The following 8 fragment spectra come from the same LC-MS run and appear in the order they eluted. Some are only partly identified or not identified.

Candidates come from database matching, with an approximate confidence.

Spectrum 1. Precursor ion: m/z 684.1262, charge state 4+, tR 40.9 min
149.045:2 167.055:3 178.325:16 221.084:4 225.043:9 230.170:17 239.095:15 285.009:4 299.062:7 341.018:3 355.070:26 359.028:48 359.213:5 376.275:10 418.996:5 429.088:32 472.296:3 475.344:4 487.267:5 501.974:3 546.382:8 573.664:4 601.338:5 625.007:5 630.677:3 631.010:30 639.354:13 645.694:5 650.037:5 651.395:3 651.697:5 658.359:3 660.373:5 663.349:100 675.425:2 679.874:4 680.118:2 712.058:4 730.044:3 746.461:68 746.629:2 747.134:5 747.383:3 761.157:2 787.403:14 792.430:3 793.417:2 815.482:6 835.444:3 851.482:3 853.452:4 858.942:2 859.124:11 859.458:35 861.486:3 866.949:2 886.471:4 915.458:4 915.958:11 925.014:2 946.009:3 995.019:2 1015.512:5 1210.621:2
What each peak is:
* 663.349 = b13^3+
* 746.461 = y5
* 230.170 = tag ion
* 787.403 = b5
* 376.275 = y1
* 546.382 = y3
* 625.007 = b12^3+
* 1015.512 = b7
* 359.213 = b1
* 601.338 = b3
* 573.664 = y11^3+
* 475.344 = y2
* 679.874 = prec-NH3^4+
* 886.471 = b6
* 730.044 = b15^3+
* 658.359 = b4
* 861.486 = y6
* 472.296 = b2
* 792.430 = y17^3+
* 851.482 = y11-NH3^2+
* 675.425 = y4
Peptide: [+229.1629]-ELEGEVESEQK[+229.1629]RN[+0.9840]AEAVK[+229.1629]
Estimated probability: 85%
Competing matches: [+229.1629]-ELEGEVESEQ[+0.9840]K[+229.1629]RNAEAVK[+229.1629], probability 5%
The doubt is over which residue is modified.
Matched intensity: 43% | Bonds covered: 13 of 17 | Stretches of unproven order: S8-R12

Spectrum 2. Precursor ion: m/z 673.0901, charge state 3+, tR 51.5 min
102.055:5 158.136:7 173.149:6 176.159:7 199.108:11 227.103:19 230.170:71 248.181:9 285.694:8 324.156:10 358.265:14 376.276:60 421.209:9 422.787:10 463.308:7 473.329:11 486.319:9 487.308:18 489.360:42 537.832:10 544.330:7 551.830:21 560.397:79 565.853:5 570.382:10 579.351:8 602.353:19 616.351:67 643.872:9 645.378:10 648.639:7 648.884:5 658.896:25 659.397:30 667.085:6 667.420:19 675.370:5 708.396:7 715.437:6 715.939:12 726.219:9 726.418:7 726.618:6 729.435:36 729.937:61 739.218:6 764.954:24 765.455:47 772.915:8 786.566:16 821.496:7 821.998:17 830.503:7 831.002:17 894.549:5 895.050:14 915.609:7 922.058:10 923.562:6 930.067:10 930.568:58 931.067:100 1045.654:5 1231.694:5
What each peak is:
* 560.397 = y3
* 230.170 = tag ion
* 616.351 = b6^2+
* 729.937 = b8^2+ 13C
* 376.276 = y1
* 489.360 = y2
* 729.435 = b8^2+
* 764.954 = b9^2+
* 551.830 = b5^2+
* 667.420 = prec-NH3^3+
* 487.308 = b4^2+
* 786.566 = y5
* 358.265 = b1
* 422.787 = b3^2+
* 821.496 = b10^2+
* 830.503 = y10^2+
* 915.609 = y6
* 667.085 = prec-H2O^3+
* 1231.694 = b6
* 102.055 = imm E
Peptide: [+229.1629]-KK[+229.1629]EEEELIALK[+229.1629]
Estimated probability: 90%
Competing matches: K[+229.1629]K[+229.1629]EEEELIALK[+229.1629], probability 5%
The doubt is over which residue is modified.
Matched intensity: 48% | Bonds covered: 8 of 10 | Stretches of unproven order: K2-E3

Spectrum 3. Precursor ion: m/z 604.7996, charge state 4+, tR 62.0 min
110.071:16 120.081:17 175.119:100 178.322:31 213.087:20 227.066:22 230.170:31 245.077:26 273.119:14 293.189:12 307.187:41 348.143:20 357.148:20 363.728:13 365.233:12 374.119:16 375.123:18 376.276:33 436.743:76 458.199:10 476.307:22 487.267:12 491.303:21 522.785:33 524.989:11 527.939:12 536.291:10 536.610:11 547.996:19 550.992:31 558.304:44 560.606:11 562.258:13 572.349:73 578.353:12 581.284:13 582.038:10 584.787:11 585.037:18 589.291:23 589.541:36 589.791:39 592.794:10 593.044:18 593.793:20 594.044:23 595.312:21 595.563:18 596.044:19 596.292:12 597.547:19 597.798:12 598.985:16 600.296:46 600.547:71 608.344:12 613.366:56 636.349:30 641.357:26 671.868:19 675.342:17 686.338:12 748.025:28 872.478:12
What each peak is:
* 175.119 = y1
* 436.743 = b7^2+
* 600.547 = prec-NH3^4+
* 600.296 = prec-H2O^4+
* 558.304 = b10^2+
* 522.785 = b9^2+
* 230.170 = tag ion
* 636.349 = b12^2+
* 641.357 = b5-NH3
* 671.868 = b13^2+
* 120.081 = imm F
* 675.342 = y6
* 273.119 = y2-NH3
* 562.258 = y5
* 487.267 = b8^2+
* 872.478 = b7
* 458.199 = y4-NH3
Peptide: [+229.1629]-RGTGGVDTAAVGAVFDISNADR and a calcium ion in place of two protons (+37.947 Da), position not fixed by the fragments
Estimated probability: 40%

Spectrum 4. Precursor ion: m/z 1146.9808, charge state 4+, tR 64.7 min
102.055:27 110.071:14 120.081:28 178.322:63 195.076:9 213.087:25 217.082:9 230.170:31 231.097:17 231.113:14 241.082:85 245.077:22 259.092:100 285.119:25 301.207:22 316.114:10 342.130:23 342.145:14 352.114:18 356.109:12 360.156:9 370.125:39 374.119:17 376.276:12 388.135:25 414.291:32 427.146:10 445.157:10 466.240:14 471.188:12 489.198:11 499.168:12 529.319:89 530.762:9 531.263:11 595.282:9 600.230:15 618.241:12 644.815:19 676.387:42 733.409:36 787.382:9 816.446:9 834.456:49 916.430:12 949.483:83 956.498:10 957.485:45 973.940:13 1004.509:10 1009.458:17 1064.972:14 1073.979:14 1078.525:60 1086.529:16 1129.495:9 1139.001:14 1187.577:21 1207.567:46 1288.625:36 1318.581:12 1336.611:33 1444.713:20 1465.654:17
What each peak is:
* 259.092 = int(EE)
* 529.319 = b3
* 241.082 = int(EE-H2O)
* 949.483 = b7
* 1078.525 = b8
* 834.456 = b6
* 1207.567 = b9
* 957.485 = y6
* 676.387 = b4
* 370.125 = int(EEE-H2O)
* 733.409 = b5
* 1336.611 = b10
* 414.291 = b2
* 230.170 = tag ion
* 120.081 = imm F
* 102.055 = imm E
* 285.119 = y2
* 213.087 = int(TE-H2O)
* 388.135 = int(EEE)
* 245.077 = int(DE)
* 301.207 = b1
* 1187.577 = y8
* 1465.654 = b11
* 374.119 = int(DEE)
* 231.097 = int(TE)
* 1086.529 = y7
* 110.071 = imm H
* 1064.972 = y17-H3PO4^2+
* 356.109 = int(DEE-H2O)
* 316.114 = int(EAD)
* 445.157 = int(EEAD)
* 1129.495 = y18-H3PO4^2+
* 816.446 = b6-H2O
* 217.082 = int(TD)
Peptide: [+229.1629]-AIDFGTDEEEEEEEFTEEEADEEEGVT[+79.9663]TEGK[+229.1629]EEHQ[+0.9840]
Estimated probability: 90%
Matched intensity: 71% | Bonds covered: 15 of 34 | Stretches of unproven order: E12-T27, G30-E33, H34-Q35

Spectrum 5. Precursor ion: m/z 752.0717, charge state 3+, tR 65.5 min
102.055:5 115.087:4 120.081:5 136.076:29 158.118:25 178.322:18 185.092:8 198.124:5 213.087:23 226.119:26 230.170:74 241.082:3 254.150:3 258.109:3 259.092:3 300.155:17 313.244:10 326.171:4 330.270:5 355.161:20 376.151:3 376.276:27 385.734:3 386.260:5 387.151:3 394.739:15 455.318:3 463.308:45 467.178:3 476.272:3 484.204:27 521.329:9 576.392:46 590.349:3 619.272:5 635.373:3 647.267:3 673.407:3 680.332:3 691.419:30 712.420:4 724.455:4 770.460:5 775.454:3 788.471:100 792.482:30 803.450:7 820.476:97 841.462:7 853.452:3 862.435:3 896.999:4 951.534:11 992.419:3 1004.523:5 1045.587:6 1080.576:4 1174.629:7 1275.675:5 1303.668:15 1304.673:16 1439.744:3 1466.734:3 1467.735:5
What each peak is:
* 788.471 = y5
* 820.476 = b4
* 230.170 = tag ion
* 576.392 = y3
* 463.308 = y2
* 691.419 = y4
* 792.482 = a4
* 136.076 = imm Y
* 376.276 = y1
* 484.204 = int(PQEE)
* 226.119 = int(PQ)
* 213.087 = int(PD)
* 355.161 = int(PQE)
* 1304.673 = b8 13C
* 394.739 = y5^2+
* 1303.668 = b8
* 951.534 = y6
* 185.092 = int(PD-CO)
* 803.450 = b4-NH3
* 1174.629 = b7
* 1045.587 = b6
* 1467.735 = b9 13C
* 102.055 = imm E
* 1275.675 = a8
* 198.124 = int(PQ-CO)
* 770.460 = y5-H2O
* 326.171 = int(PDL)
* 1080.576 = y7
* 1466.734 = b9
* 258.109 = int(QE)
* 259.092 = int(EE)
* 476.272 = y6^2+
* 387.151 = int(QEE)
* 385.734 = y5-H2O^2+
* 673.407 = y4-H2O
* 376.151 = int(YPD)
* 241.082 = int(EE-H2O)
* 647.267 = int(PQEEY)
Peptide: [+229.1629]-LNYK[+72.0211]PQEEYPDLSK[+229.1629]
Estimated probability: 75%

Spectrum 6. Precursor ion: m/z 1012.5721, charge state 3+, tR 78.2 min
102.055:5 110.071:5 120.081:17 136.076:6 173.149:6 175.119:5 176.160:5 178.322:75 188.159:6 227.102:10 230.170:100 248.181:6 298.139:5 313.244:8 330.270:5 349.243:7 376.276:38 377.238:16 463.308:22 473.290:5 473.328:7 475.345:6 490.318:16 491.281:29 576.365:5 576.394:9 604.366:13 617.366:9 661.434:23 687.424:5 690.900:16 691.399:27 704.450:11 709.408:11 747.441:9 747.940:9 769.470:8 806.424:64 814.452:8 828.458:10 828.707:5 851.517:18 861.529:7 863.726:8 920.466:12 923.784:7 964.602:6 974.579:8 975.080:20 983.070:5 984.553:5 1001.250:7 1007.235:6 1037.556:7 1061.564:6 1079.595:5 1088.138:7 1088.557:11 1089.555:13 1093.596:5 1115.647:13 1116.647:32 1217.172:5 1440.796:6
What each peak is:
* 230.170 = tag ion
* 806.424 = b5
* 376.276 = y1
* 491.281 = b2
* 691.399 = b4
* 661.434 = y7^2+
* 463.308 = y2
* 851.517 = y5
* 120.081 = imm F
* 377.238 = b1
* 604.366 = b3
* 1089.555 = b9 13C
* 1115.647 = y17^2+
* 920.466 = b7
* 704.450 = y4
* 1088.557 = b9
* 227.102 = int(PE)
* 576.394 = y3
* 974.579 = y13^2+
* 769.470 = y9^2+
* 349.243 = a1
* 861.529 = y11^2+
* 964.602 = y6
* 576.365 = a3
* 298.139 = int(APE)
* 102.055 = imm E
* 473.290 = int(DK[+229.1629])
* 687.424 = y4-NH3
Peptide: [+229.1629]-FNISN[+0.9840]GGPAPEAITDK[+229.1629]IFQISK[+229.1629]
Estimated probability: 99%
Matched intensity: 58% | Bonds covered: 16 of 21 | Stretches of unproven order: P8-A9, P10-E11, A12-I13, T14-D15

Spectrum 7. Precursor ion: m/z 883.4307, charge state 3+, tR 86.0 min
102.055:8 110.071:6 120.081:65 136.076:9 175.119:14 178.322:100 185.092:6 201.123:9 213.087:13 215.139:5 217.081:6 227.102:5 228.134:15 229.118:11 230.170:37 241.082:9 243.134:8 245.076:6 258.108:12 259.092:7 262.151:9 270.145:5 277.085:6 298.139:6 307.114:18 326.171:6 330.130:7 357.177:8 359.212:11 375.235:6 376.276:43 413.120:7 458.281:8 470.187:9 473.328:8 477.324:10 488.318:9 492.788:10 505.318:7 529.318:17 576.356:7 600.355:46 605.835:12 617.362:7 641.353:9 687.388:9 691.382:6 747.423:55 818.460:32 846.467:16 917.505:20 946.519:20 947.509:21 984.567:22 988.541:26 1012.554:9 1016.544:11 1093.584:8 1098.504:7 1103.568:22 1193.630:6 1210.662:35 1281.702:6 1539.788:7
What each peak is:
* 120.081 = imm F
* 747.423 = b5
* 600.355 = b4
* 230.170 = tag ion
* 818.460 = b6
* 988.541 = y9
* 1103.568 = y10
* 946.519 = b7
* 917.505 = y8
* 529.318 = b3
* 846.467 = y7
* 175.119 = y1
* 258.108 = int(DAA)
* 359.212 = b1
* 488.318 = y4
* 262.151 = y2
* 102.055 = imm E
* 1093.584 = b8
* 458.281 = b2
* 617.362 = y5
* 375.235 = y3
Peptide: [+229.1629]-EVAAFAQFGS[+79.9663]DLDAATQQ[+0.9840]LLSR
Estimated probability: 85%
Matched intensity: 46% | Bonds covered: 17 of 21 | Stretches of unproven order: G9-L12, T16-Q17

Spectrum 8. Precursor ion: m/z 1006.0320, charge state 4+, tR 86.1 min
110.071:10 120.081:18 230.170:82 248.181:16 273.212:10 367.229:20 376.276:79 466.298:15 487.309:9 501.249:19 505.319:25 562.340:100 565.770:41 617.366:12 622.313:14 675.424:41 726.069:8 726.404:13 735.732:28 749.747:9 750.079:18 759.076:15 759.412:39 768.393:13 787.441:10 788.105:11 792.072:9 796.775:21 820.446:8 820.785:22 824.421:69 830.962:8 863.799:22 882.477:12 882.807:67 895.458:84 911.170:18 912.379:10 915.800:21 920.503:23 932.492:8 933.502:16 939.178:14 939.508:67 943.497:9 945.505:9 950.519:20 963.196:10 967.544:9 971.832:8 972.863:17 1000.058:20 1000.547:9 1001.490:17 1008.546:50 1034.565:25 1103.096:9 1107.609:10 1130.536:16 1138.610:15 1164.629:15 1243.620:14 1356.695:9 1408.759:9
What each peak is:
* 562.340 = y3
* 895.458 = y6
* 230.170 = tag ion
* 376.276 = y1
* 824.421 = y5
* 1008.546 = y7
* 565.770 = b8^2+
* 675.424 = y4
* 505.319 = y2
* 1034.565 = b15-H3PO4^2+
* 367.229 = b1
* 1000.058 = b14^2+
* 950.519 = b13^2+
* 501.249 = b7^2+
* 120.081 = imm F
* 1001.490 = b7
* 1130.536 = b8
* 1164.629 = y9
* 466.298 = b2
* 1138.610 = b17-H3PO4^2+
* 1243.620 = b9
* 622.313 = b9^2+
* 768.393 = b16^3+
* 110.071 = imm H
* 1107.609 = y8
* 1408.759 = b23-H3PO4^2+
* 1103.096 = b16-H3PO4^2+
* 792.072 = b17^3+
* 1356.695 = b10
* 487.309 = y2-H2O
Peptide: [+229.1629]-HVFGESDELIGQ[+0.9840]K[+229.1629]VS[+79.9663]HALAEGLGVIAC[+45.9877]IGEK[+229.1629]
Estimated probability: 90%
Matched intensity: 59% | Bonds covered: 19 of 30 | Stretches of unproven order: F3-D7, G11-K13, S15-H16, L18-L22

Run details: Taxonomy: Mus musculus. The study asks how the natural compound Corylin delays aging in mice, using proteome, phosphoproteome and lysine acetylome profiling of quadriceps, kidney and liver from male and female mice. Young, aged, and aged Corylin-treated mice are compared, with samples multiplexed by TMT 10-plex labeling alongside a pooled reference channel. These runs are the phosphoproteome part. Sample conditions: strain: C57BL/6J; material: quadriceps muscle; extract: TiO2 phosphopeptide enrichment (acetyl-lysine flow-through); sex: male; mixed groups: young, aged, aged + Corylin, pooled reference. Proteolysis: trypsin. Spectrometer: Orbitrap Fusion Lumos.